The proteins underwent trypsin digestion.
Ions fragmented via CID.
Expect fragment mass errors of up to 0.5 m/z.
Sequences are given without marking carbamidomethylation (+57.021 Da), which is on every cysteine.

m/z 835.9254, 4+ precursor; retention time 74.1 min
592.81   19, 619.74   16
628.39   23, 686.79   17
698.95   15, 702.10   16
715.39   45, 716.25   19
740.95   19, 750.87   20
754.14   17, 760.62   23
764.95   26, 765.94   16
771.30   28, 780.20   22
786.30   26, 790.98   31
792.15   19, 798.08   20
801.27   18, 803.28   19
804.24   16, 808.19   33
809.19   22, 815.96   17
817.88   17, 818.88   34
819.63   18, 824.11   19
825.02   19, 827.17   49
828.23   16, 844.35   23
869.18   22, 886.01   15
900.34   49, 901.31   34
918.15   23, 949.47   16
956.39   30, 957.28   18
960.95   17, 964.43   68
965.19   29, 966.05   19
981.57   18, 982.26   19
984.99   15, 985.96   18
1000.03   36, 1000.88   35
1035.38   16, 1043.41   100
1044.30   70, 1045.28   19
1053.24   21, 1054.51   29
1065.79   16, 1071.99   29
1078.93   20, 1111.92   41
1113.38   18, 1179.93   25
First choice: KIEELNAAIDSASAQLDAAGGQLRPPYEHLY (confidence 0.99)
Modifications: none | Molecular formula: C147H230N40O49 | Monoisotopic mass: 3339.6735 Da | Mass error: -0.3 ppm | Intensity explained: 24% | Backbone bonds with an ion: 6 of 30 | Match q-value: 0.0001 | Measured neutral mass: 3339.672 Da | Stretches of unproven order: K1-S11, L16-A19, G20-Y31
Peak assignments: 715.39 -> y(12) 2+, 900.34 -> y(16) 2+, 964.43 -> y(17) 2+, 1000.03 -> y(18) 2+, 1043.41 -> y(19) 2+, 592.81 -> b(11) 2+, 628.39 -> b(12) 2+, 771.30 -> b(15) 2+, 956.39 -> b(19) 2+